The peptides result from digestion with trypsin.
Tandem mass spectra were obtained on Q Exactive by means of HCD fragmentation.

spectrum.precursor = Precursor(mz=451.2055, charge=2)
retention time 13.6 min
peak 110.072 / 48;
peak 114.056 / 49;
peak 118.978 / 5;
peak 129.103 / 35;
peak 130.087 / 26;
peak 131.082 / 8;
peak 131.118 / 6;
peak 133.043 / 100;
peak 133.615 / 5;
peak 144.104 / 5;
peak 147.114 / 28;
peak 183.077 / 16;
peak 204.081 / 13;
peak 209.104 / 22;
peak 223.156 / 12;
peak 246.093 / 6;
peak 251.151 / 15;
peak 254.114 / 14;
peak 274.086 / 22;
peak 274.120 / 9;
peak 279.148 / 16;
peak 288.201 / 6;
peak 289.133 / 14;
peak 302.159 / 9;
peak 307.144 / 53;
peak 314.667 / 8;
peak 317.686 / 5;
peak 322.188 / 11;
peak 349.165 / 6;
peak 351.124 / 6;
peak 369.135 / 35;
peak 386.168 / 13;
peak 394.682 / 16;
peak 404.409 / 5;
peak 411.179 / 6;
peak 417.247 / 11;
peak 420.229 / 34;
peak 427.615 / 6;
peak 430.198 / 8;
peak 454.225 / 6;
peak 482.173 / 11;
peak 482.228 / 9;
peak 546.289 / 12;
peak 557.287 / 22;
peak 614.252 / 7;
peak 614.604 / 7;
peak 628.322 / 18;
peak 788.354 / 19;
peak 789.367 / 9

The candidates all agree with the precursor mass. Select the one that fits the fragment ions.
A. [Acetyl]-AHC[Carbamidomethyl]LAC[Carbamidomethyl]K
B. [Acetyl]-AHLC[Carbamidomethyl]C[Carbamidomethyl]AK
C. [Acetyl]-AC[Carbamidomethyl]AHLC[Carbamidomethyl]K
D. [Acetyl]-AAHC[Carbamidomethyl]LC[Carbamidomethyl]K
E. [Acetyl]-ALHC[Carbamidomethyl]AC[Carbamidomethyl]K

C ([Acetyl]-AC[Carbamidomethyl]AHLC[Carbamidomethyl]K). The counts of b and y ions that match are 5 for A, 4 for B, 11 for C, 7 for D and 5 for E.

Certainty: high, 99%
Fragment assignments:
Imm-H	110.07
b1	114.06
y1-H2O	129.10
y1-NH3	130.09
Imm-C(cam)	133.04
y1	147.11
AH internal	209.10
HL-CO internal	223.16
a2	246.09
HL internal	251.15
b2	274.09
LC[Carbamidomethyl] internal	274.12
y4²⁺	279.15
b5-H2O²⁺	289.13
y2	307.14
y5²⁺	314.67
AHL internal	322.19
C[Carbamidomethyl]AH internal	369.14
y6-NH3²⁺	386.17
y6²⁺	394.68
HLC[Carbamidomethyl] internal	411.18
y3	420.23
y4	557.29
y5	628.32
y6	788.35